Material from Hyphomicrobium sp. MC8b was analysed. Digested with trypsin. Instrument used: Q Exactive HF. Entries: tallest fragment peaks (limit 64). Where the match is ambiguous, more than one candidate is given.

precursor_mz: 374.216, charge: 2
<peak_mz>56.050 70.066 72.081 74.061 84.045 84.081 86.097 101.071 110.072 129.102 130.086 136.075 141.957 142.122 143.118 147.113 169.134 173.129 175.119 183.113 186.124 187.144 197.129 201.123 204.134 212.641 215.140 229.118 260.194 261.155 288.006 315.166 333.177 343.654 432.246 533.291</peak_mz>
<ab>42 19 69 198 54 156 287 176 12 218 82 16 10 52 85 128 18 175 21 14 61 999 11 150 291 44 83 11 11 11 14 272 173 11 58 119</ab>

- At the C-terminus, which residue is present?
  Lysine, i.e. K.

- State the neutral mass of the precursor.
  The m/z less the proton mass (1.00728), all multiplied by 2, is 746.417 Da.

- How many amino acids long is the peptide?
  Residues: 7.

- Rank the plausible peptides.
  TLTVEGK
Estimated confidence: confident, 99%

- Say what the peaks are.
  72.081 is Imm-V | 74.061 is a1 | 84.045 is Imm-E-H2O | 84.081 is Imm-K-NH3 | 86.097 is Imm-L/I | 129.102 is y1-H2O | 130.086 is y1-NH3 | 147.113 is y1 | 173.129 is internal TV-CO | 183.113 is internal TV-H2O | 186.124 is y2-H2O | 187.144 is a2 | 197.129 is b2-H2O | 201.123 is internal TV | 204.134 is y2 | 215.140 is b2 | 229.118 is internal VE | 315.166 is y3-H2O | 333.177 is y3 | 432.246 is y4 | 533.291 is y5

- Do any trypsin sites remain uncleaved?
  None.

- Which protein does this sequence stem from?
  Aconitate hydratase (SAMN04488557_3272, A0A1I7NSK1, Hyphomicrobium facile), residues 17 to 23.

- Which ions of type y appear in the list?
  y1, y2, y3, y4 and y5.

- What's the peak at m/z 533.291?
  For m/z 533.291, the assignment is y5: the last 5 residues (TVEGK), charge 1+.